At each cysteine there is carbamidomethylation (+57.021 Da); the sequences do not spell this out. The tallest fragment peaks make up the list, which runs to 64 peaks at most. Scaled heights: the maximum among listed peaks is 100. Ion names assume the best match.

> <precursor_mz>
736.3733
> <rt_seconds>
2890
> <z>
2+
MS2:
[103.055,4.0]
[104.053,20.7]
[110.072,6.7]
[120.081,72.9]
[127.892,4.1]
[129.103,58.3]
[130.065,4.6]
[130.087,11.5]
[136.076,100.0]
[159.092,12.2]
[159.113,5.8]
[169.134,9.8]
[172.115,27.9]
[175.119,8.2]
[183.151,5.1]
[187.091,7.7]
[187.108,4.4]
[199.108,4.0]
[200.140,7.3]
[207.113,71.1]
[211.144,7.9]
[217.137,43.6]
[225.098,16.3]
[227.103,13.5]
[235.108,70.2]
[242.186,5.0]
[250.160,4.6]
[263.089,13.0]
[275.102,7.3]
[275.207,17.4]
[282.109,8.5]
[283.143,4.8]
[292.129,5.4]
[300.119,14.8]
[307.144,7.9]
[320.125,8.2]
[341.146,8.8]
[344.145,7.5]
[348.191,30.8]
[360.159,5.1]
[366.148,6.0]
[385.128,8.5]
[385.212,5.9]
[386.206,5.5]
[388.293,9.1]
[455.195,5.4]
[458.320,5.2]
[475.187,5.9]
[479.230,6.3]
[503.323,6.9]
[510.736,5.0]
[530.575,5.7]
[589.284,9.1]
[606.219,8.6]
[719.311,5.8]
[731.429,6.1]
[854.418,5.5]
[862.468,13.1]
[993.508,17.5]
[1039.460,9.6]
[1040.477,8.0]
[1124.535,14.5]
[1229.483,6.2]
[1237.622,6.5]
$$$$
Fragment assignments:
  136.08 imm Y
  207.11 a2
  235.11 b2
  129.10 y1-H2O
  348.19 b3
  104.05 imm M
  993.51 y8
  275.21 y2
  862.47 y7
  263.09 internal MM
  130.09 y1-NH3
  388.29 y3
  344.15 internal VED
  503.32 y4
  1237.62 y10
  479.23 b4
  731.43 y6
  475.19 internal MVED
  360.16 internal MVE
  242.19 internal IK
Call: AYLMMMVEDIKK [secure]
Modifications: none
Elemental formula: C65H110N14O18S3
Precursor mass error: +2.4 ppm
Intensity explained: 52%
Bond coverage: 8 of 11
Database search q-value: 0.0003

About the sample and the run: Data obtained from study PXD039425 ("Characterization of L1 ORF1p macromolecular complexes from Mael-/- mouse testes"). The sample derives from Mus musculus. Sample conditions: strain: C57BL/6; material: testis extract; genotype: Mael knockout; time: 3 months of age; treatment: anti-ORF1p immunoprecipitation; rnase treatment: none. Digestion was done with trypsin. Recorded with HCD fragmentation (instrument: Q Exactive).